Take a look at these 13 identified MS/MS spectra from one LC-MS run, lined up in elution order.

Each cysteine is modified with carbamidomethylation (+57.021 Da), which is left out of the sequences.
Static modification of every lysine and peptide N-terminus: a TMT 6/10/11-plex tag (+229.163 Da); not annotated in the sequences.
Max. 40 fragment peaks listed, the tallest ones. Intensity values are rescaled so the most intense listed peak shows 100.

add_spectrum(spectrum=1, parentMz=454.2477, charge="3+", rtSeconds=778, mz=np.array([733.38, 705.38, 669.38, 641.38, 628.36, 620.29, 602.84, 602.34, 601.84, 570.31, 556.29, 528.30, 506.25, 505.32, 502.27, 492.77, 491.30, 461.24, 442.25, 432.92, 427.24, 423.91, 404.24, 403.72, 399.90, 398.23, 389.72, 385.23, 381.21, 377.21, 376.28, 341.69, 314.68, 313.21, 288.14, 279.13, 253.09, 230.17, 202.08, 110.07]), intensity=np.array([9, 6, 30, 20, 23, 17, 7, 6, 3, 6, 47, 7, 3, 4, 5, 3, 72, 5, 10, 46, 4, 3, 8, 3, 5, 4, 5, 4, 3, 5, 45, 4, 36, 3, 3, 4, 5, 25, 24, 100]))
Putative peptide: M(ox)ENLHDK
Probability correct: 0.99
Monoisotopic mass: 1359.7222 Da | Precursor error: -0.7 ppm | Matched intensity: 77% | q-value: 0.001
Annotated peaks: 110.07 imm(H), 491.30 y2, 556.29 b3-CH4SO, 432.92 precursor-CH4SO^3+, 376.28 y1, 314.68 y3^2+, 669.38 b4-CH4SO, 230.17 whole tag, 628.36 y3, 620.29 b3, 442.25 b2-CH4SO, 733.38 b4, 705.38 a4, 253.09 HD internal, 377.21 b1, 506.25 b2, 492.77 y6^2+

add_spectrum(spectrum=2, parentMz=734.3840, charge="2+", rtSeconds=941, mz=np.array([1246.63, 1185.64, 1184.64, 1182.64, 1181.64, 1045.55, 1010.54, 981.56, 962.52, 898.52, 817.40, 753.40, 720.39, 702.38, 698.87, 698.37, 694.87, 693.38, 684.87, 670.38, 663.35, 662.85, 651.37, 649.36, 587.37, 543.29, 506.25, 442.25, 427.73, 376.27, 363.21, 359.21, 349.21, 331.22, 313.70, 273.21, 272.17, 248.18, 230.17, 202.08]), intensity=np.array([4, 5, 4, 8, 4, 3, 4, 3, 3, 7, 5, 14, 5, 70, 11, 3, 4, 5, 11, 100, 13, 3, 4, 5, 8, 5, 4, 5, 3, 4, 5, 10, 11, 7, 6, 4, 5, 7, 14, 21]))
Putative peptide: EM(ox)PVDQM(ox)K
Probability correct: 0.90
Monoisotopic mass: 1466.7515 Da | Precursor error: +1.3 ppm | Matched intensity: 37% | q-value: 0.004
Annotated peaks: 702.38 precursor-CH4SO^2+, 230.17 whole tag, 753.40 b5-CH4SO, 359.21 b1, 587.37 y3-CH4SO, 898.52 y6-CH4SO, 331.22 a1, 442.25 b2-CH4SO, 817.40 b5, 506.25 b2, 376.27 y1, 651.37 y3, 962.52 y6

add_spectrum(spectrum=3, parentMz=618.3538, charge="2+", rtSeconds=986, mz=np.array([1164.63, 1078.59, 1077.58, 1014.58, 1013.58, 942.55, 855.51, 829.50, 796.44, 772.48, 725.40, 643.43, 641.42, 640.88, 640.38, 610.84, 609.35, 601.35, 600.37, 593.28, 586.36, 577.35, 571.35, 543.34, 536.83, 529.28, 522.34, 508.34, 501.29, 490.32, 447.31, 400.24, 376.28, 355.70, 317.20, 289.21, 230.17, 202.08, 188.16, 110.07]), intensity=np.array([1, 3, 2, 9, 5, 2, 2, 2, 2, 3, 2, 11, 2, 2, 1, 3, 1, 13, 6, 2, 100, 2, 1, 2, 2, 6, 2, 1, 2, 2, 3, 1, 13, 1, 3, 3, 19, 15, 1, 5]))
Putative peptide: SM(ox)EPVAK
Probability correct: 0.90
Monoisotopic mass: 1234.6997 Da | Precursor error: -5.4 ppm | Matched intensity: 65% | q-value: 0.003
Annotated peaks: 586.36 precursor-CH4SO^2+, 230.17 whole tag, 376.28 y1, 643.43 y4, 529.28 b3-CH4SO, 289.21 a1, 447.31 y2, 317.20 b1, 772.48 y5, 796.44 b6-CH4SO, 593.28 b3, 855.51 y6-CH4SO, 725.40 b5-CH4SO, 400.24 b2-CH4SO, 609.35 precursor-H2O^2+

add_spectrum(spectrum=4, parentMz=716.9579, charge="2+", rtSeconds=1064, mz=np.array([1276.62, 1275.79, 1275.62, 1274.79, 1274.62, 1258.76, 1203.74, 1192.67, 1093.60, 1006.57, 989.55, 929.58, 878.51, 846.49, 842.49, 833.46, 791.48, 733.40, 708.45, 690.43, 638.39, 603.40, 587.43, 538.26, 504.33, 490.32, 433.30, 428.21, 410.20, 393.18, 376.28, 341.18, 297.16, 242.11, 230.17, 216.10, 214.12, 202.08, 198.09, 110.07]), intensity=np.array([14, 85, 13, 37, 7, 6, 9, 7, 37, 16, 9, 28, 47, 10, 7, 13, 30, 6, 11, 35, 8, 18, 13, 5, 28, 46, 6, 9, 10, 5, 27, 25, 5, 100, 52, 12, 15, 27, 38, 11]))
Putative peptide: KLNDAGK
Probability correct: 0.90
Monoisotopic mass: 1431.9018 Da | Precursor error: -0.4 ppm | Matched intensity: 20% | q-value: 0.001 | Source protein: Band 7 family protein (AOB46_13945, A0A0N0IVG0) | Protein positions: 513-519
Annotated peaks: 230.17 whole tag, 504.33 y3, 929.58 b4, 376.28 y1, 587.43 b1, 708.45 precursor-NH3^2+, 846.49 y6, 433.30 y2, 733.40 y5

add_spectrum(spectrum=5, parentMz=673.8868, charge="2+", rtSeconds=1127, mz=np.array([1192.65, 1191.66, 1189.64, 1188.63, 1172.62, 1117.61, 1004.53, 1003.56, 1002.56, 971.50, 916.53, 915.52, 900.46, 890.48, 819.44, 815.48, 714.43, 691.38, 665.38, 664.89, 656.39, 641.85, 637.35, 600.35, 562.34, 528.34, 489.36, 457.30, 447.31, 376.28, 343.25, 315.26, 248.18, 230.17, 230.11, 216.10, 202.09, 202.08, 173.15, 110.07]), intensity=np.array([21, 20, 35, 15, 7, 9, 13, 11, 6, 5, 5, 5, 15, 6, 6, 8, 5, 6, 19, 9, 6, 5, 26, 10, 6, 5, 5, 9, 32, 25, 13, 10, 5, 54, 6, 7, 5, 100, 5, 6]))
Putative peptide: LNAQEDAK
Probability correct: 0.99
Monoisotopic mass: 1345.7607 Da | Precursor error: -1.2 ppm | Matched intensity: 42% | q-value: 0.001 | Source protein: DUF1508 domain-containing protein (EU348_21925, A0A411DTM2) | Protein positions: 47-54
Annotated peaks: 230.17 whole tag, 447.31 y2, 376.28 y1, 665.38 precursor-NH3^2+, 900.46 b6, 343.25 b1, 1004.53 y7, 315.26 a1, 664.89 precursor-H2O^2+, 457.30 b2, 819.44 y5, 656.39 b4, 562.34 y3, 890.48 y6, 691.38 y4, 528.34 b3, 971.50 b7

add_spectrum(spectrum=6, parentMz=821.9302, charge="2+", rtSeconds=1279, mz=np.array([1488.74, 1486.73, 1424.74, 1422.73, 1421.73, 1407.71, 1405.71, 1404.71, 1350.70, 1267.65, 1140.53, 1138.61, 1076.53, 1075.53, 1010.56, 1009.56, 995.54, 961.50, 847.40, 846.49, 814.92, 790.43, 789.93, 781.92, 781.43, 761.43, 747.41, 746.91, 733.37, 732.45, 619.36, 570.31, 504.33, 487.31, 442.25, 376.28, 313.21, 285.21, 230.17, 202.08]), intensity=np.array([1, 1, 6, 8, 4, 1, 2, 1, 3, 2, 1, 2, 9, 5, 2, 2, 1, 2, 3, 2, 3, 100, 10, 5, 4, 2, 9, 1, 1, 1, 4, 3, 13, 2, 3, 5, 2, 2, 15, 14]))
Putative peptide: M(ox)EQYNIDQK
Probability correct: 0.90
Monoisotopic mass: 1641.8438 Da | Precursor error: +1.2 ppm | Matched intensity: 26% | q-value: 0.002
Annotated peaks: 230.17 whole tag, 504.33 y2, 789.93 precursor-CH4SO^2+, 376.28 y1, 1075.53 b7-CH4SO, 619.36 y3, 442.25 b2-CH4SO, 570.31 b3-CH4SO, 846.49 y5, 1010.56 y6 M+1, 1009.56 y6, 487.31 y2-NH3, 733.37 b4-CH4SO, 732.45 y4

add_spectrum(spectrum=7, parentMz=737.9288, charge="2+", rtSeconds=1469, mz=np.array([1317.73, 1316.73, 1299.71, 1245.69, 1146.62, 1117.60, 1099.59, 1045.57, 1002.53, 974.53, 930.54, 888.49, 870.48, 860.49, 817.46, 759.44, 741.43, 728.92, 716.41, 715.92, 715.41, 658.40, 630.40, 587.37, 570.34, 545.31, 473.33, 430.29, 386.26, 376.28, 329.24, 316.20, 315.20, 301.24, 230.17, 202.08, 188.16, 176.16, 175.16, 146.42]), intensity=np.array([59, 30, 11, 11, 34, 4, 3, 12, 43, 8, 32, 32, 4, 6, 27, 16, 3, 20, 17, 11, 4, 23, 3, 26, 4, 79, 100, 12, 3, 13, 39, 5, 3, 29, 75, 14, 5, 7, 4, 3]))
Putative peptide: VTDITENPK
Probability correct: 0.99
Monoisotopic mass: 1473.8445 Da | Precursor error: -1.0 ppm | Matched intensity: 79% | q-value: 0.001
Annotated peaks: 473.33 y2, 545.31 b3, 230.17 whole tag, 1002.53 b7, 329.24 b1, 1146.62 y8, 888.49 b6, 930.54 y6, 301.24 a1, 817.46 y5, 587.37 y3, 658.40 b4, 728.92 precursor-H2O^2+, 716.41 y4, 759.44 b5, 376.28 y1, 430.29 b2, 1045.57 y7, 974.53 a7, 860.49 a6, 870.48 b6-H2O, 570.34 y3-NH3, 630.40 a4, 741.43 b5-H2O, 1099.59 b8

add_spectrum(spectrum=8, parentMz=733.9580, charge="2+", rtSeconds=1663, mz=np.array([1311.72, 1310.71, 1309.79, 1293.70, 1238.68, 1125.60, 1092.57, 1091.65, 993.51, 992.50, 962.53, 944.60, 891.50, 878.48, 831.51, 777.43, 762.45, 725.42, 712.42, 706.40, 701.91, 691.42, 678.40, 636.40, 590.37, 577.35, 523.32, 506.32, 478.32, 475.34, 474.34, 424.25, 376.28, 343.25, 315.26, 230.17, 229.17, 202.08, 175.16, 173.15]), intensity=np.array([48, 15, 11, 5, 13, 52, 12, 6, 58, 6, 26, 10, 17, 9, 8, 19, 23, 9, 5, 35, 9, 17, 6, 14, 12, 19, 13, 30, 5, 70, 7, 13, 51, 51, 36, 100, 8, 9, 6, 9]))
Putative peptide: GHVLVGLADK
Probability correct: 0.90
Monoisotopic mass: 1465.9022 Da | Precursor error: -0.5 ppm | Matched intensity: 25% | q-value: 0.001 | Source protein: Alpha/beta hydrolase (EU348_06875, A0A411DKM3) | Protein positions: 264-273
Annotated peaks: 230.17 whole tag, 376.28 y1, 636.40 b4, 523.32 b3, 424.25 b2, 944.60 y7, 831.51 y6, 1091.65 b9

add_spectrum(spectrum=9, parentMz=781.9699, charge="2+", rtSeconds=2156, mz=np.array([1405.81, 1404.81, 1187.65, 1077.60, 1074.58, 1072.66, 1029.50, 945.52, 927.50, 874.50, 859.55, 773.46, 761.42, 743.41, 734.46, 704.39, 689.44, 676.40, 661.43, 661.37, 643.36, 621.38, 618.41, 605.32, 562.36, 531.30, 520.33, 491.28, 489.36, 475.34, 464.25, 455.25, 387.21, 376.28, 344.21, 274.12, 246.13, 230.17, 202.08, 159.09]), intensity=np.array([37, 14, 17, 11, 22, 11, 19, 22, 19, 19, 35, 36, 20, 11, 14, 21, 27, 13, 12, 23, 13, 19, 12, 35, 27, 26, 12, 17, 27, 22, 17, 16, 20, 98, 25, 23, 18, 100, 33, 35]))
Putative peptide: NFNVGIAEIK
Probability correct: 0.99
Monoisotopic mass: 1561.9234 Da | Precursor error: +1.2 ppm | Matched intensity: 52% | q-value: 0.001
Annotated peaks: 230.17 whole tag, 376.28 y1, 773.46 precursor-NH3^2+, 859.55 y6, 605.32 b3, 689.44 y4, 489.36 y2, 344.21 b1, 1074.58 b8, 704.39 b4, 761.42 b5, 874.50 b6, 491.28 b2, 676.40 a4, 618.41 y3, 1072.66 y8

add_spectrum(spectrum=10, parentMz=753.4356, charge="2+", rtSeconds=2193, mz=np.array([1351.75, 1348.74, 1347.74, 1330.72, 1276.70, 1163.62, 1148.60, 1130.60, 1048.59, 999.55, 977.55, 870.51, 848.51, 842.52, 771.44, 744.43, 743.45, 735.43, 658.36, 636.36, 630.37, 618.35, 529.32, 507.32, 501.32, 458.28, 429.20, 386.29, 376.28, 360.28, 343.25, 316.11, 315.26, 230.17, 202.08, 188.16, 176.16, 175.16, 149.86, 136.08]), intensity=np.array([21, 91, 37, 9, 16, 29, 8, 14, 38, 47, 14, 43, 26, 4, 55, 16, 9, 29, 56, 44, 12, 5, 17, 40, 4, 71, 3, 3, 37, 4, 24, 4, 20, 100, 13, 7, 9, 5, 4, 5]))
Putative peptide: LDAELVEMK
Probability correct: 0.99
Monoisotopic mass: 1504.8577 Da | Precursor error: -0.7 ppm | Matched intensity: 77% | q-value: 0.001
Annotated peaks: 230.17 whole tag, 458.28 b2, 658.36 b4, 771.44 b5, 999.55 b7, 636.36 y3, 870.51 b6, 507.32 y2, 1048.59 y7, 376.28 y1, 1163.62 y8, 735.43 y4, 848.51 y5, 343.25 b1, 315.26 a1, 529.32 b3, 744.43 precursor-H2O^2+, 1130.60 b8, 977.55 y6, 630.37 a4, 743.45 a5, 618.35 y3-H2O, 842.52 a6, 316.11 DAE internal, 501.32 a3, 429.20 DAEL internal

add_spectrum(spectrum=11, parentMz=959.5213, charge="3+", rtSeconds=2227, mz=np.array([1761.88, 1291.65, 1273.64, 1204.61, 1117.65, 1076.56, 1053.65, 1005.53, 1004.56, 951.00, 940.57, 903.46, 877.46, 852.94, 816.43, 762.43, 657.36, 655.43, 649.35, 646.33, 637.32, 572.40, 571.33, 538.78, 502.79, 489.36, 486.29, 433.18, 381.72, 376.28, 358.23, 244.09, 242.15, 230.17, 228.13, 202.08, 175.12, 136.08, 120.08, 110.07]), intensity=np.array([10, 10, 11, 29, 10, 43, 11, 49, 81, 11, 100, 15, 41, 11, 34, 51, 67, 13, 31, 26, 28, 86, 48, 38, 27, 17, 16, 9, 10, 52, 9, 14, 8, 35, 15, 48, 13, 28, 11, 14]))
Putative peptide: QQYIDQAQSLNLQIPSTM(ox)PVK
Probability correct: 0.99
Monoisotopic mass: 2875.5519 Da | Precursor error: -3.4 ppm | Matched intensity: 62% | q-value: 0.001
Annotated peaks: 940.57 y7-CH4SO, 572.40 y3, 1004.56 y7, 376.28 y1, 762.43 b4, 1076.56 b7, 877.46 b5, 230.17 whole tag, 649.35 b3, 1204.61 b8, 136.08 imm(Y), 502.79 y7^2+, 486.29 b2, 228.13 LN internal, 244.09 DQ internal, 655.43 y4-CH4SO, 1053.65 y8-CH4SO, 1273.64 b9-H2O, 1291.65 b9, 1117.65 y8, 433.18 PSTM(ox) internal, 358.23 b1, 242.15 LQ internal

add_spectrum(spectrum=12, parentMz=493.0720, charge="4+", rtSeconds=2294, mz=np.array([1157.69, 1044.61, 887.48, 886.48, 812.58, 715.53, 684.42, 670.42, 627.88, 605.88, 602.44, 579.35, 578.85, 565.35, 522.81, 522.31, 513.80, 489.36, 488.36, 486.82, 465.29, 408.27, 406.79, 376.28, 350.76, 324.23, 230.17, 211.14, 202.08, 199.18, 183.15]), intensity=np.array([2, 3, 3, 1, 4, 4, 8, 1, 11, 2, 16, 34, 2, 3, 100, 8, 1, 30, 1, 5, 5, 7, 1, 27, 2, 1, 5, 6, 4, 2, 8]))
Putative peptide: KIDNDIPLIIK
Probability correct: 0.99
Monoisotopic mass: 1968.2592 Da | Precursor error: -0.1 ppm | Matched intensity: 90% | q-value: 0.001
Annotated peaks: 522.81 b5^2+, 579.35 b6^2+, 489.36 y2, 376.28 y1, 602.44 y3, 627.88 b7^2+, 684.42 b8^2+, 183.15 IP-CO internal, 408.27 b3^2+, 211.14 IP internal, 465.29 b4^2+, 230.17 whole tag, 715.53 y4, 812.58 y5, 1044.61 b5, 1157.69 b6, 350.76 b2^2+, 324.23 IPL internal, 513.80 b5-H2O^2+, 406.79 y5^2+

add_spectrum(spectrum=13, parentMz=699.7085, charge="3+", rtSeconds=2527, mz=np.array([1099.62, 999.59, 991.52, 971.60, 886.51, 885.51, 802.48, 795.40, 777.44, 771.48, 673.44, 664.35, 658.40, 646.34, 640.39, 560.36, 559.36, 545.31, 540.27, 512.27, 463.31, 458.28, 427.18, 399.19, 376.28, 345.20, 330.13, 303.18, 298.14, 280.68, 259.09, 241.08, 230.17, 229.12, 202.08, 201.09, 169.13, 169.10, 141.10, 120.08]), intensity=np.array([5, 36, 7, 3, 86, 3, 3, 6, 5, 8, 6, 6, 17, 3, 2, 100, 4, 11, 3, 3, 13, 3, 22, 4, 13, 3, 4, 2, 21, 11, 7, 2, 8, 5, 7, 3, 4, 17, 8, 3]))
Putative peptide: M(ox)SLSILDTPVSYLEGAR
Probability correct: 0.90
Monoisotopic mass: 2096.1026 Da | Precursor error: +0.5 ppm | Matched intensity: 8% | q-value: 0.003 | Source protein: 3'-phosphate/5'-hydroxy nucleic acid ligase (EU348_13455, A0A411DPA7) | Protein positions: 150-166
Annotated peaks: 230.17 whole tag, 991.52 y9, 795.40 y7, 664.35 b4, 777.44 b5, 646.34 b4-H2O, 303.18 y3

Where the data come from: The biological material was derived from Chryseobacterium sp. P567. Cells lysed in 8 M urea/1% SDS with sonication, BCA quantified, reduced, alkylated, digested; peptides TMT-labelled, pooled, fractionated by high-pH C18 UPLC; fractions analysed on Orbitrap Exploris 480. Experimental condition: strain: WX1; material: cells; time: 24 h; medium: doxycycline degradation medium. The peptides come from proteins digested with trypsin. The spectra come from Orbitrap Exploris 480, and fragmentation was by HCD.